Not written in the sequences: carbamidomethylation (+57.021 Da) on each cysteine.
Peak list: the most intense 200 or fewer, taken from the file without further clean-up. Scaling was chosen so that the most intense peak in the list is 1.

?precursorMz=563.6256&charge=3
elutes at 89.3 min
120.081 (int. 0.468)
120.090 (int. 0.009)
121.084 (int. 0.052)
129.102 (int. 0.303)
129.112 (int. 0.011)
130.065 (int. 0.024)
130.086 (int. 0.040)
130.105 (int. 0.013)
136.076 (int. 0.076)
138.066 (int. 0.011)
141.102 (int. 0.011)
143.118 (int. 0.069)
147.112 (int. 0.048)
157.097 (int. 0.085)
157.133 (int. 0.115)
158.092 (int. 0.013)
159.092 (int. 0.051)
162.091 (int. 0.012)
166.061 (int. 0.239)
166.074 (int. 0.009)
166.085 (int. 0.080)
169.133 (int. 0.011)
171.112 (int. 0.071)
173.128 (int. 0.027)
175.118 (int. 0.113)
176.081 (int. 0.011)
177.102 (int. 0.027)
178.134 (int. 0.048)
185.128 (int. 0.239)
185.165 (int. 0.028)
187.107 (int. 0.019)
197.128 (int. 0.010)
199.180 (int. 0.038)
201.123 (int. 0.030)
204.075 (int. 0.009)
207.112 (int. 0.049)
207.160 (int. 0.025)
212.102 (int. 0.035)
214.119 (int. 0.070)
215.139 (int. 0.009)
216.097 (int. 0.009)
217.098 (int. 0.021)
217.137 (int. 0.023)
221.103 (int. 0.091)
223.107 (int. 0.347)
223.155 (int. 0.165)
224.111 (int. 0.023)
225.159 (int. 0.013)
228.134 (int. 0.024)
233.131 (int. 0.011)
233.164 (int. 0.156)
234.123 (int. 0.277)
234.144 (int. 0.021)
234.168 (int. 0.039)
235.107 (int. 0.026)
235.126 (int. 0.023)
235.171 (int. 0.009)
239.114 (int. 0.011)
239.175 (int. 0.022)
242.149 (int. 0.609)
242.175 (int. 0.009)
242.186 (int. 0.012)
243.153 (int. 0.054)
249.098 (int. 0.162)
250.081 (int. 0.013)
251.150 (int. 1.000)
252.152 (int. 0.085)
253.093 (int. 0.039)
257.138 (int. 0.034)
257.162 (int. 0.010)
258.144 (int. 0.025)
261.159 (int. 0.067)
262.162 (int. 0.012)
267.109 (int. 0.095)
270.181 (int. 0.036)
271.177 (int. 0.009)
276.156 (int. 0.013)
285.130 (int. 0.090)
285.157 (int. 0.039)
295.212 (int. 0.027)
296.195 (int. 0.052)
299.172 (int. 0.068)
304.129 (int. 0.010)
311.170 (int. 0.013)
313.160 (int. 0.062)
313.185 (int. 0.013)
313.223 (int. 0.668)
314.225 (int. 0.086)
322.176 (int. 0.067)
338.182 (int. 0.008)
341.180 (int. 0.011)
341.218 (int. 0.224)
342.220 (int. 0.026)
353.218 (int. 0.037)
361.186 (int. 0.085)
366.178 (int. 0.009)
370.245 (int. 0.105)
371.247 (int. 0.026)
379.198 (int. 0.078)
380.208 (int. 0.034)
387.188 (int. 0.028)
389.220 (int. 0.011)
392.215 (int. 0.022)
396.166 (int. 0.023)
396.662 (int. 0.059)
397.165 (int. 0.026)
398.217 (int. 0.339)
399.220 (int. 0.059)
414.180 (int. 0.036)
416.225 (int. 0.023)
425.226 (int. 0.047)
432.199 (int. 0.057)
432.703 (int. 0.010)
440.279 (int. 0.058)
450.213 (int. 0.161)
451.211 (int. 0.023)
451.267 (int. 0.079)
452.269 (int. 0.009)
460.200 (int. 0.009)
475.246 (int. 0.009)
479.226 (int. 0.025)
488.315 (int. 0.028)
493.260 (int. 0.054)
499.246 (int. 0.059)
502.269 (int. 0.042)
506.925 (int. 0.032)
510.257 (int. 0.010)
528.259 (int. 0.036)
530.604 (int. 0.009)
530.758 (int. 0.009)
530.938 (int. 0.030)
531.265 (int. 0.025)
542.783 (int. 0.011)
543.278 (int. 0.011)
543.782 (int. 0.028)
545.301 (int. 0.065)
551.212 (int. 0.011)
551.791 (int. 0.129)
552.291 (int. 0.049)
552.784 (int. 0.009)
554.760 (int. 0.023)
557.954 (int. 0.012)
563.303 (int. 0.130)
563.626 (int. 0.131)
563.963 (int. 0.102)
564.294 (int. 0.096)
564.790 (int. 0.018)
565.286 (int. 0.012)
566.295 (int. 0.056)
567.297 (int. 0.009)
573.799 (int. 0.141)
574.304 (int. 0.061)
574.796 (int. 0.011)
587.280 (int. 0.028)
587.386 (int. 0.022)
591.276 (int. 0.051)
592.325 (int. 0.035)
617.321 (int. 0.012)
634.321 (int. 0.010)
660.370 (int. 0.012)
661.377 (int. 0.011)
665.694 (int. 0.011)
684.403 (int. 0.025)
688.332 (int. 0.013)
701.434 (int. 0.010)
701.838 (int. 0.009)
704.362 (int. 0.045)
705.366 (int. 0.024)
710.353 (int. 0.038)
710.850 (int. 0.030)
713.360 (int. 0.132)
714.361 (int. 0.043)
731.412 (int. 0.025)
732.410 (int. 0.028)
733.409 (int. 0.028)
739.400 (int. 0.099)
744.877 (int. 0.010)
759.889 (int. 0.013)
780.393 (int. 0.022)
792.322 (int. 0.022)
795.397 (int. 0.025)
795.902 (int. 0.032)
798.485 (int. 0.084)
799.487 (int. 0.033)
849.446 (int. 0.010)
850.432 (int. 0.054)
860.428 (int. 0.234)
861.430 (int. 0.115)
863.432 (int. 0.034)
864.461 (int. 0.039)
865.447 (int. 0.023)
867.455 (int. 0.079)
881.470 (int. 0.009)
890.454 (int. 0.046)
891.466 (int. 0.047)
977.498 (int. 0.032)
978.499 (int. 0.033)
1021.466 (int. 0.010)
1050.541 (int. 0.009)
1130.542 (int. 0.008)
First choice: unidentified

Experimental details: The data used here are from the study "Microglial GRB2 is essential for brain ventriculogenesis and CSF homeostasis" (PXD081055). Material from Mus musculus was analysed. Recorded for this sample: material: whole brain; genotype: microglia-specific Grb2 knockout (Cx3cr1-Cre Grb2 fl/fl); health: hydrocephalus. Proteolysis was carried out with trypsin. Instrument: Q Exactive Plus; fragmentation: HCD.